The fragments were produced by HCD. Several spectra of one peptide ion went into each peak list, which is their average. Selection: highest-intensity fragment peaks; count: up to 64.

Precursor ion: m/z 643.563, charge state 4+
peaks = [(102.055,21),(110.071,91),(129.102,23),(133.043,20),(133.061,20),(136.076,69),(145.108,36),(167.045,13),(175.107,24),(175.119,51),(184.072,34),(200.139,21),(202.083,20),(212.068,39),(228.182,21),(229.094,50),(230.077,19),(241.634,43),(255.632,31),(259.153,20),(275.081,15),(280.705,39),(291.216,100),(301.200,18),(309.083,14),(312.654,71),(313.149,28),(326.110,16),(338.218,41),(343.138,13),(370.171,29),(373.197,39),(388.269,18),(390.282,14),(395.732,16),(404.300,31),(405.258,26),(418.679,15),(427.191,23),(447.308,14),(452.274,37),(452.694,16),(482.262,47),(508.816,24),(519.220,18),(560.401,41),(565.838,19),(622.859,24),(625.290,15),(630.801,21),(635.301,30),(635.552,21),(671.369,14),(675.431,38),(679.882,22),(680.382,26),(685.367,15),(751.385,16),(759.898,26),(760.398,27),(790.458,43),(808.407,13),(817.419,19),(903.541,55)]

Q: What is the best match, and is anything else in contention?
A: (+144.10)-NNHNNNSNC(+57.02)NNNIIDDLK(+144.10)R
Match confidence: firm, 99%

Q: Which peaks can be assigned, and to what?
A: y1 +R at 175.119, y3 +LK(+144.10) at 560.401, y3^2 at 280.705, y4 +D at 675.431, y4^2 at 338.218, y5 +D at 790.458, y5^2 at 395.732, y6 +I at 903.541, y6^2 at 452.274, y7^2 +I at 508.816, y8^2 +N at 565.838, y9^2 +N at 622.859, y10^2 +N at 679.882, y11^2 +C(+57.02) at 759.898, b1 +(+144.10)-N at 259.153, b2 +N at 373.197, b3^2 +H at 255.632, b4^2 +N at 312.654, y10-NH3^2 at 671.369, y11-NH3^2 at 751.385, y12-NH3^2 at 808.407, a3 at 482.262, NS-H2O internal at 184.072, NS internal at 202.083, NN internal at 229.094, NC(+57.02) internal at 275.081, NNN internal at 343.138, Imm-H at 110.071, Imm-C(cam) at 133.043, cleaved tag at 145.108, y10^2 isotope at 680.382, y11^2 isotope at 760.398

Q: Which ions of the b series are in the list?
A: b1, b2, b3 and b4.

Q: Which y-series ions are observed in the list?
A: y1, y3, y4, y5, y6, y7, y8, y9, y10 and y11.

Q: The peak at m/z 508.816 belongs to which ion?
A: m/z 508.816 is identified as y7^2, representing the last 7 residues (IIDDLKR), charge 2+.